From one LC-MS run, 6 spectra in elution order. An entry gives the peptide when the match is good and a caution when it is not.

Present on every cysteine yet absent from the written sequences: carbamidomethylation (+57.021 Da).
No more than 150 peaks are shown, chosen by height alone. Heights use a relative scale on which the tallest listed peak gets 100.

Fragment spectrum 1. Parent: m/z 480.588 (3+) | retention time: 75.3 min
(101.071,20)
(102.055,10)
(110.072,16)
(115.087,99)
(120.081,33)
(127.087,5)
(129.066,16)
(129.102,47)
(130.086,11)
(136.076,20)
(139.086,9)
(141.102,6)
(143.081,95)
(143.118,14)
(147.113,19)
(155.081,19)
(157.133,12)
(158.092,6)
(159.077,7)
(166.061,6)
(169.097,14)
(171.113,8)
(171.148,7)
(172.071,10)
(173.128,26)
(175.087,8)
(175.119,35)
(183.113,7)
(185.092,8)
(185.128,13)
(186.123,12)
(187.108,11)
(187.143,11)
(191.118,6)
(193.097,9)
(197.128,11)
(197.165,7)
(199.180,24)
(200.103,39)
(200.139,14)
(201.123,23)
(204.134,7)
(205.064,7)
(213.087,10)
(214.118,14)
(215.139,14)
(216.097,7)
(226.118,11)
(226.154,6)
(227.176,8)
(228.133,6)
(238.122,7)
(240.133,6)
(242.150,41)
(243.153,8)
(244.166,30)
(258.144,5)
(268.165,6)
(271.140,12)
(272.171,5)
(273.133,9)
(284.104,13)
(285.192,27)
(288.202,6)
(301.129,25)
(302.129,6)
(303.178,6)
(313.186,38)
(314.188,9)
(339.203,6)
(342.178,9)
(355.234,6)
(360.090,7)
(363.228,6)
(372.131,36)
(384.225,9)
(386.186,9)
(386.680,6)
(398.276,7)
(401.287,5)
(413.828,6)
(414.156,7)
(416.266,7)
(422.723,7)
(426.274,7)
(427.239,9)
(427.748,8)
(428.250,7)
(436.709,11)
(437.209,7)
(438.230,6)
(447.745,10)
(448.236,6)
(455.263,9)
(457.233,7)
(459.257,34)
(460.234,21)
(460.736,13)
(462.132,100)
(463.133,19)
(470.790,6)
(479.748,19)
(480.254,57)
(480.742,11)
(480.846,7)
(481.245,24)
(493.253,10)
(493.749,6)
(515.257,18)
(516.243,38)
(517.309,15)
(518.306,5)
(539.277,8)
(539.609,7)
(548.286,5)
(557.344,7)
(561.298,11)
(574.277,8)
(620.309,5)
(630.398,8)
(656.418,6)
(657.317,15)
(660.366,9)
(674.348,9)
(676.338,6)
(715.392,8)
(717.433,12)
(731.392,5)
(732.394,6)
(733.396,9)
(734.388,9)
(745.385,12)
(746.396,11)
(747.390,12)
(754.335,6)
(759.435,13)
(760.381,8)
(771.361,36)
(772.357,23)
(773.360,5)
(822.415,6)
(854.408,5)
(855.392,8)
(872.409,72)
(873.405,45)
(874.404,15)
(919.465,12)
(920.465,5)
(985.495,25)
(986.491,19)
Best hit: AAAGALITN(-nh3)TNSQPK - 50%; alternatively AAAGALITNTN(-nh3)SQPK - 25%
Assignments for the first candidate:
y_1	147.113
y_2	244.166
y_4	459.257
y_6	674.348
y_7	771.361
y_7^2+	386.186
y_8	872.409
y_8^2+	436.709
y_9	985.495
y_9^2+	493.253
b_2	143.081
b_3	214.118
b_4	271.140
b_5	342.178
b_6	455.263
y_1-18	129.102
y_1-17	130.086
y_2-18	226.154
y_6-17	657.317
y_7-17	754.335
y_8-18	854.408
y_8-17	855.392
a_2	115.087
a_3	186.123
int AAG	200.103
int GAL	242.150
int AGAL	313.186
int GALI	355.234
Q immonium	101.071
int GAL M+1	243.153
int AGAL M+1	314.188
y_8^2+ M+1	437.209
y_8 M+1	873.405
y_8 M+2	874.404
y_9 M+1	986.491

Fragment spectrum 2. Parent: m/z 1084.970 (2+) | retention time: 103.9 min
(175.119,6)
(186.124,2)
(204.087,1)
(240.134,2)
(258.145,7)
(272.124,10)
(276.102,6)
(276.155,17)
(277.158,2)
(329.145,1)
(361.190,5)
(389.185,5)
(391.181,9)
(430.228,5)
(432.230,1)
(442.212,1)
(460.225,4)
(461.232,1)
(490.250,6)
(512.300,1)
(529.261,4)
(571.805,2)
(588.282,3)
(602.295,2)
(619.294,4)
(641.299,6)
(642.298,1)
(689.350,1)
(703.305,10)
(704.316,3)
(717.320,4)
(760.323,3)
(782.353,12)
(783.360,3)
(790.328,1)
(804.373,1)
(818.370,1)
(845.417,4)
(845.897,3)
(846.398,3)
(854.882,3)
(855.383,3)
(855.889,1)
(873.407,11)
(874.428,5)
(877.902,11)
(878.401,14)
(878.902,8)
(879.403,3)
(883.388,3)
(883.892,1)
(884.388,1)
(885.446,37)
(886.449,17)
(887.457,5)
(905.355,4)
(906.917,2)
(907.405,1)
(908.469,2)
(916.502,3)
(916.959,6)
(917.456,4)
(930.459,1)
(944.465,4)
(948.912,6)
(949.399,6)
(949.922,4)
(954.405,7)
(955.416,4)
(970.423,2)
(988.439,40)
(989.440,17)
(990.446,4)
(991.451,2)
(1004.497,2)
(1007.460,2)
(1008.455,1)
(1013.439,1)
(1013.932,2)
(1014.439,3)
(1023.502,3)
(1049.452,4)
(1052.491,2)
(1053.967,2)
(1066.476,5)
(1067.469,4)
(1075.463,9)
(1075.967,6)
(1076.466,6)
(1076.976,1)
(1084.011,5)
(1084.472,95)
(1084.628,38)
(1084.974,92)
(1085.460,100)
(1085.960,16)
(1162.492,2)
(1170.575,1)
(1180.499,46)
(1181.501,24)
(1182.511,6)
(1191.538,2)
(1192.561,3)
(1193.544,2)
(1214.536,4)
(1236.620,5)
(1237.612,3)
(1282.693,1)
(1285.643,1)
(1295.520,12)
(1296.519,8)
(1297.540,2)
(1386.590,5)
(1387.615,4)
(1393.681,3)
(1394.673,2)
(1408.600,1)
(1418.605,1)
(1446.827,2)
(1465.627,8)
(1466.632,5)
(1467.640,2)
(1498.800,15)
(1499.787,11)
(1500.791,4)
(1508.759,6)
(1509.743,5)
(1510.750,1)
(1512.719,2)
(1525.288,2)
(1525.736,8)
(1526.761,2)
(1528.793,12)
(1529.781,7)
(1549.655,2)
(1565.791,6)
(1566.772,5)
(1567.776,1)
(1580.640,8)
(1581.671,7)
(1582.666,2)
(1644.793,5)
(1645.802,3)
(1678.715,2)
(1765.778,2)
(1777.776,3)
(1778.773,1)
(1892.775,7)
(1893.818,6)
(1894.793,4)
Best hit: AAEMGKDGIDPEGDYEVDEK picked at isotope +1 - 99%
Modifications: none; Chemical formula: C90H138N22O38S; Monoisotopic mass: 2166.9263 Da; Backbone bonds with an ion: 15 of 19; Order not shown by the fragments: P11-E12, G13-D14, E19-K20
Assignments:
y_2	276.155
y_3	391.181
y_4	490.250
y_5	619.294
y_6	782.353
y_8	954.405
y_10	1180.499
y_11	1295.520
y_12	1408.600
y_13	1465.627
y_14	1580.640
y_15^2+	854.882
y_16	1765.778
y_16^2+	883.388
y_17^2+	948.912
y_18^2+	1013.439
b_3	272.124
b_6	588.282
b_7	703.305
b_8	760.323
b_9	873.407
b_10	988.439
b_12	1214.536
b_14	1386.590
b_15	1549.655
b_16	1678.715
b_17	1777.776
b_18	1892.775
y_2-18	258.145
y_10-18	1162.492
b_10-18	970.423
a_9	845.417
p-18^2+	1075.463
p^2+	1084.472
int GK	186.124
y_2 M+1	277.158
y_6 M+1	783.360
y_15^2+ M+1	855.383
y_15^2+ M+2	855.889
y_16^2+ M+1	883.892
y_16^2+ M+2	884.388
y_8 M+1	955.416
b_10 M+1	989.440
b_10 M+2	990.446
b_10 M+3	991.451
y_18^2+ M+1	1013.932
y_18^2+ M+2	1014.439
p-18^2+ M+1	1075.967
p-18^2+ M+2	1076.466
p-18^2+ M+3	1076.976
p^2+ M+1	1084.974
y_10 M+1	1181.501
y_10 M+2	1182.511
y_11 M+1	1296.519
y_13 M+1	1466.632
y_13 M+2	1467.640
b_17 M+1	1778.773

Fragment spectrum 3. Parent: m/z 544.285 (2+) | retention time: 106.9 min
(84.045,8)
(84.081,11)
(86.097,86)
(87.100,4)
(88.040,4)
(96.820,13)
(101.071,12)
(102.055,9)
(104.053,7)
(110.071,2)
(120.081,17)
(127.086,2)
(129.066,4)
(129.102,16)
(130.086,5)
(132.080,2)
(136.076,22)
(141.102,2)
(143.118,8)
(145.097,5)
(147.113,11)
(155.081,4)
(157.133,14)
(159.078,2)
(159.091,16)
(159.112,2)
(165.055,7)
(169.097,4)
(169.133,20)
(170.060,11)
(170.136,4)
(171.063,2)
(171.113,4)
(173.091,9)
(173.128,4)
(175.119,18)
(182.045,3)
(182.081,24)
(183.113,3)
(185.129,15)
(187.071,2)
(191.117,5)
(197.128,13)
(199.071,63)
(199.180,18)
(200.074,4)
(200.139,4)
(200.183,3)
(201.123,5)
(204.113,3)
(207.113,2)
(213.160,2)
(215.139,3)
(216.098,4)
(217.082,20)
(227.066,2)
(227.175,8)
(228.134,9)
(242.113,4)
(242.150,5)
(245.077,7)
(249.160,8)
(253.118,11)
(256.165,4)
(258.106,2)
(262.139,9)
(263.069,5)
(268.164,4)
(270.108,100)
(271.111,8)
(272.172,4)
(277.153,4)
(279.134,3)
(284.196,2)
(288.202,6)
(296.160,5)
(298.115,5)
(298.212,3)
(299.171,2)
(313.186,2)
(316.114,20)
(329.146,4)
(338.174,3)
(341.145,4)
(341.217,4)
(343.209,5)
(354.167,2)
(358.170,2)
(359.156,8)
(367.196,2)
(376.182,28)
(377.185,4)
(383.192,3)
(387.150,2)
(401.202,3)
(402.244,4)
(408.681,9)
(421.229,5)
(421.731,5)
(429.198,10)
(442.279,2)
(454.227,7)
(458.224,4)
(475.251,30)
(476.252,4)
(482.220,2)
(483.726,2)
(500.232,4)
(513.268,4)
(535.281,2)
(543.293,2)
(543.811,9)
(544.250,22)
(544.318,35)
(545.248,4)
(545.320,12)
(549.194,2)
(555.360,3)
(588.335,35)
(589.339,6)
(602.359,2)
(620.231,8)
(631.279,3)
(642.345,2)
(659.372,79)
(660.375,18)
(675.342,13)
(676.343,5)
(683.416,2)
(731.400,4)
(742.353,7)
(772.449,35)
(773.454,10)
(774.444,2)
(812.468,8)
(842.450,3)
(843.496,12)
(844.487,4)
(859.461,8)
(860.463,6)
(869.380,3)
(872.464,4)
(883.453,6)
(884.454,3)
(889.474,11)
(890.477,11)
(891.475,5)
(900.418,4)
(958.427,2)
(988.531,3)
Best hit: DT(fo)ALAIVNDK - 40%; alternatively (fo)-DTALAIVNDK - 35%
Assignments for the first candidate:
y_1	147.113
y_2	262.139
y_3	376.182
y_4	475.251
y_5	588.335
y_6	659.372
y_7	772.449
y_8	843.496
b_2	245.077
b_3	316.114
b_4	429.198
b_5	500.232
y_1-18	129.102
y_1-17	130.086
y_3-18	358.170
y_3-17	359.156
y_4-17	458.224
y_6-17	642.345
b_2-18	227.066
b_5-18	482.220
a_1	88.040
a_2	217.082
a_4	401.202
p-18^2+	535.281
int ALA	256.165
int AIV	284.196
int LAI	298.212
int VND	329.146
K-17 immonium	84.081
L/I immonium	86.097
L/I immonium M+1	87.100
y_3 M+1	377.185
y_4 M+1	476.252
y_5 M+1	589.339
y_6 M+1	660.375
y_7 M+1	773.454

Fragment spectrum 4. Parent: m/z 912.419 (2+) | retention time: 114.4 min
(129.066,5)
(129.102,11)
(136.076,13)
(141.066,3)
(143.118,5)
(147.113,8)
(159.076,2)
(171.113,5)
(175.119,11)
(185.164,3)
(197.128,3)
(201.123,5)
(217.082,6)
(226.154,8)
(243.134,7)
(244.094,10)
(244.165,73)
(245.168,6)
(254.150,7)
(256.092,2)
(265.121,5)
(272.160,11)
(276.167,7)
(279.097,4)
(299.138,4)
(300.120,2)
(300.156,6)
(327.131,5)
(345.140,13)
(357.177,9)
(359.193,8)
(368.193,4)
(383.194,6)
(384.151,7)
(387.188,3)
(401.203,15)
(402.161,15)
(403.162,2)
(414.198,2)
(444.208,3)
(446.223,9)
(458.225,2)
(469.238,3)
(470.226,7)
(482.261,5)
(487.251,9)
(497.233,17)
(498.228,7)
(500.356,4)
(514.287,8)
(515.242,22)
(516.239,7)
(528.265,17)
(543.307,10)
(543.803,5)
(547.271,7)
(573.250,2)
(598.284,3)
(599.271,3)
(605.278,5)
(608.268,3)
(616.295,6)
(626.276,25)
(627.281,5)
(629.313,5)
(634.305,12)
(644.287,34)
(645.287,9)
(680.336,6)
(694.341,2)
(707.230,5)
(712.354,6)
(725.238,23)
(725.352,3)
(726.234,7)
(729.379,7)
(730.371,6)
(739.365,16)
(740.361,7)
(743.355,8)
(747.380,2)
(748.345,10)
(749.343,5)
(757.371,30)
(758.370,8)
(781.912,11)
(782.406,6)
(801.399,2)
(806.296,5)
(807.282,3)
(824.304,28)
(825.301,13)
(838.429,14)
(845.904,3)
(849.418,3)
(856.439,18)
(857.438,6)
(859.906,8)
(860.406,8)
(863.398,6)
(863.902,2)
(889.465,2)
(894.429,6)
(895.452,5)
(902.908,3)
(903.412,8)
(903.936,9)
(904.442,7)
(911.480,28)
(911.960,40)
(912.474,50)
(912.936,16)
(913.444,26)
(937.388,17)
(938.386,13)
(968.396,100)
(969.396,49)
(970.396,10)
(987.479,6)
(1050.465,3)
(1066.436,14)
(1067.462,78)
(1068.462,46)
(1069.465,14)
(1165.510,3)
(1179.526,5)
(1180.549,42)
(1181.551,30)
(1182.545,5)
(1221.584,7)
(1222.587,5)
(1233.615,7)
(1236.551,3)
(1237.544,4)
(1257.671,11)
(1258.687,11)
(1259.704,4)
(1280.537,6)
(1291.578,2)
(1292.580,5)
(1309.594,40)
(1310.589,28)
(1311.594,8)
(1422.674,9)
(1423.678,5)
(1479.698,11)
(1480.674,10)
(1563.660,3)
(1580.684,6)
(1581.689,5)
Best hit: GADTGLEIVGM(diox)NSTSDPK - 90%
Modifications: dioxidation on M11; Chemical formula: C73H122N20O32S; Monoisotopic mass: 1822.8255 Da; Backbone bonds with an ion: 15 of 17; Order not shown by the fragments: G1-A2, G10-M11
Assignments:
y_1	147.113
y_2	244.165
y_3	359.193
y_4	446.223
y_5	547.271
y_6	634.305
y_7	748.345
y_9	968.396
y_10	1067.462
y_11	1180.549
y_12	1309.594
y_13	1422.674
y_14	1479.698
b_2	129.066
b_3	244.094
b_4	345.140
b_5	402.161
b_6	515.242
b_7	644.287
b_8	757.371
b_9	856.439
b_16	1580.684
y_1-18	129.102
y_2-18	226.154
y_6-18	616.295
y_12-18	1291.578
b_4-18	327.131
b_5-18	384.151
b_6-18	497.233
b_7-18	626.276
b_8-18	739.365
b_9-18	838.429
b_10-18	895.452
a_6	487.251
a_8	729.379
p-18^2+	903.412
int TG-18	141.066
int GL-28	143.118
int TG	159.076
int GL	171.113
int DT	217.082
int LE	243.134
int TGL-18	254.150
int TGL	272.160
int SDP	300.120
int GLE	300.156
int DTGL	387.188
int TGLE	401.203
y_2 M+1	245.168
b_5 M+1	403.162
b_7-18 M+1	627.281
b_7 M+1	645.287
y_7 M+1	749.343
b_8 M+1	758.370
b_9 M+1	857.438
y_9 M+1	969.396
y_9 M+2	970.396
y_10 M+1	1068.462
y_10 M+2	1069.465
y_11 M+1	1181.551
y_11 M+2	1182.545
y_12 M+1	1310.589
y_12 M+2	1311.594
y_13 M+1	1423.678
b_16 M+1	1581.689

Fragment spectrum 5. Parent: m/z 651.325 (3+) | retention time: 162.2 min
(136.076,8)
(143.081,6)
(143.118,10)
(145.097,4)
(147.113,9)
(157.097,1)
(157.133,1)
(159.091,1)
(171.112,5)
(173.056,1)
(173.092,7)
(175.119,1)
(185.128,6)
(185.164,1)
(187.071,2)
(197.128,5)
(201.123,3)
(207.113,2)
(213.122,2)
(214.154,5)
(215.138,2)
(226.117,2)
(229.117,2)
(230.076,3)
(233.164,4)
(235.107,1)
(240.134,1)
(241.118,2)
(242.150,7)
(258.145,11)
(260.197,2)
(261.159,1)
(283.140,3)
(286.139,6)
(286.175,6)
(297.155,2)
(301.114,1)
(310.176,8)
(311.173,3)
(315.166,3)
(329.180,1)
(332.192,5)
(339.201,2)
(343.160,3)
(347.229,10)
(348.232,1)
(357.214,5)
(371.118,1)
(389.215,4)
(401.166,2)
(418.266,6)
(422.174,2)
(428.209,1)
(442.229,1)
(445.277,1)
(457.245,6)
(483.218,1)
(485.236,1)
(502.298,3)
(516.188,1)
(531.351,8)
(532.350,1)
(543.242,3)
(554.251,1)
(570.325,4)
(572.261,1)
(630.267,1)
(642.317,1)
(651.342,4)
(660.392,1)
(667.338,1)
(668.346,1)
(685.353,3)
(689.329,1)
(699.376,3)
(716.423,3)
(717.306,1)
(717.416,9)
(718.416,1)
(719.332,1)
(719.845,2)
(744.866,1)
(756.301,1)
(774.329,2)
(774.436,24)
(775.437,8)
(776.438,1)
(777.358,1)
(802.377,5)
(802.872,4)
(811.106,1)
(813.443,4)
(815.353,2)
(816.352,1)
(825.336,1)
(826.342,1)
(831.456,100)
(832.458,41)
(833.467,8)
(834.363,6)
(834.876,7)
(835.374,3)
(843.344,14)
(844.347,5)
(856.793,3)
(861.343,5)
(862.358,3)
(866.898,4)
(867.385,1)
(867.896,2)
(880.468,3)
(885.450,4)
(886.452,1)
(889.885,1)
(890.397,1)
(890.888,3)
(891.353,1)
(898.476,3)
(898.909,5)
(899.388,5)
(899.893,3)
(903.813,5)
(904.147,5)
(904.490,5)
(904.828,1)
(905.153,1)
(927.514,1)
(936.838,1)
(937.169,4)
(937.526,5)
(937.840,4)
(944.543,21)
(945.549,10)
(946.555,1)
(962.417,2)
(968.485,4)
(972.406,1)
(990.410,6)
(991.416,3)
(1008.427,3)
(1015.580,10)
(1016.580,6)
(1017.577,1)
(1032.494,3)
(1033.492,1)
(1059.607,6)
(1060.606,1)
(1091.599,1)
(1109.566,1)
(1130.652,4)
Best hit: AAVS(fo)ADSSGSFIGGGELASLK - 40%; alternatively AAVSADS(fo)SGSFIGGGELASLK - 20%; alternatively AAVSADSS(fo)GSFIGGGELASLK - 20%
Assignments for the first candidate:
y_1	147.113
y_2	260.197
y_3	347.229
y_4	418.266
y_5	531.351
y_6	660.392
y_7	717.416
y_8	774.436
y_9	831.456
y_10	944.543
y_11	1091.599
b_2	143.081
b_3	242.150
b_6	543.242
b_7	630.267
b_8	717.306
b_9	774.329
b_11	1008.427
y_4-17^2+	201.123
y_9-18	813.443
y_10-17	927.514
b_10-18	843.344
b_11-18	990.410
a_3	214.154
int AV-28	143.118
int LA-28	157.133
int AV	171.112
int LA	185.128
int S(fo)A	187.071
int SF-28	207.113
int FI-28	233.164
int SF	235.107
int FI	261.159
int AVS(fo)	286.139
int GGGE	301.114
int VS(fo)AD	401.166
y_3 M+1	348.232
y_5 M+1	532.350
y_7 M+1	718.416
y_8 M+1	775.437
y_8 M+2	776.438
y_9 M+1	832.458
y_9 M+2	833.467
b_10-18 M+1	844.347
y_10 M+1	945.549
y_10 M+2	946.555
b_11-18 M+1	991.416

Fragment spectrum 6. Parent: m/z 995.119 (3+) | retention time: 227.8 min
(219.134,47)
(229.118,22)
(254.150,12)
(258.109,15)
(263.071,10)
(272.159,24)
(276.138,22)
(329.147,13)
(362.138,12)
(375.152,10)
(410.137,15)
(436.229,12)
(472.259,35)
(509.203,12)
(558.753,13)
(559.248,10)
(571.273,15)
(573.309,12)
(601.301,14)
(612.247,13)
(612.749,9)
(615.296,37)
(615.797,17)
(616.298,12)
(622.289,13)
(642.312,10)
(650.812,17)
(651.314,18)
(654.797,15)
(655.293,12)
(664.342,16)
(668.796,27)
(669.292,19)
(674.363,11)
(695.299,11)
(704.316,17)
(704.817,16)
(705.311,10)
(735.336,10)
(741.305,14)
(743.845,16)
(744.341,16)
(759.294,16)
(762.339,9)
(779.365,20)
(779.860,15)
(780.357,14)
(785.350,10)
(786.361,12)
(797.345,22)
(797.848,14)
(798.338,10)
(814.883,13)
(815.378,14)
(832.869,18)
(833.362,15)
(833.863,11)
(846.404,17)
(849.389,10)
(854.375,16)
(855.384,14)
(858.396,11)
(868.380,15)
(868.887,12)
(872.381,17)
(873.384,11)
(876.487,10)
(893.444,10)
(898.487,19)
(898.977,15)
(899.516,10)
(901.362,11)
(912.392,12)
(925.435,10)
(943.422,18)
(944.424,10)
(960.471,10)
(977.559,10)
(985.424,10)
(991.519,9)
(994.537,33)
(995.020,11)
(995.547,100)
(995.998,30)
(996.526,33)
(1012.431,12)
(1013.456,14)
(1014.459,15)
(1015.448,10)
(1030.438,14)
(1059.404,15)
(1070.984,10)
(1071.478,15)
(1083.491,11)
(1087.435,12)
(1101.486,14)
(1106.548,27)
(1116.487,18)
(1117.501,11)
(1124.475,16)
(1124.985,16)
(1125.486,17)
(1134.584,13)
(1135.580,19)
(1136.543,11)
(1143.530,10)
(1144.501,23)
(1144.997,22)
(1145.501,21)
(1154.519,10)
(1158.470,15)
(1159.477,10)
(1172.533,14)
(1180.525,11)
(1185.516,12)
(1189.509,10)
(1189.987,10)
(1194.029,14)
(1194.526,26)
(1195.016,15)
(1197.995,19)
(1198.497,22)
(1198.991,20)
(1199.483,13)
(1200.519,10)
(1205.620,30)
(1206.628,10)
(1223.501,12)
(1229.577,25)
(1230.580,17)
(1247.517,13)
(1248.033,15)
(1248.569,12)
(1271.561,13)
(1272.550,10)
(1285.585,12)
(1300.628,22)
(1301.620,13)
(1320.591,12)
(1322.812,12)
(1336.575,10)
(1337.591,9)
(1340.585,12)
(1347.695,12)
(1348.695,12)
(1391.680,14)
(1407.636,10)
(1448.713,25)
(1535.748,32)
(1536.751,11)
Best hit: KM(diox)PVTTGDCSNIAGEAASYFDM(ox)VISAIS - 35%
Assignments:
y_2	219.134
y_11	1248.569
b_11	1223.501
b_11^2+	612.247
b_12	1336.575
b_12^2+	668.796
b_13	1407.636
b_13^2+	704.316
b_15^2+	797.345
b_16^2+	832.869
b_17^2+	868.380
b_21^2+	1124.475
b_22^2+	1197.995
b_23^2+	1247.517
y_3-18	272.159
y_10-18	1143.530
b_13-18^2+	695.299
b_11^2+ M+1	612.749
b_12^2+ M+1	669.292
b_13^2+ M+1	704.817
b_15^2+ M+1	797.848
b_17^2+ M+1	868.887
b_21^2+ M+1	1124.985
b_21^2+ M+2	1125.486
b_22^2+ M+1	1198.497
b_22^2+ M+2	1198.991
b_22^2+ M+3	1199.483

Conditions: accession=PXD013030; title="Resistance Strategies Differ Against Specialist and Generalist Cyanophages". Sample details: organism: Synechococcus; treatment: cyanophage infection. Cleavage enzyme: trypsin. Run on Q Exactive, fragmented with HCD.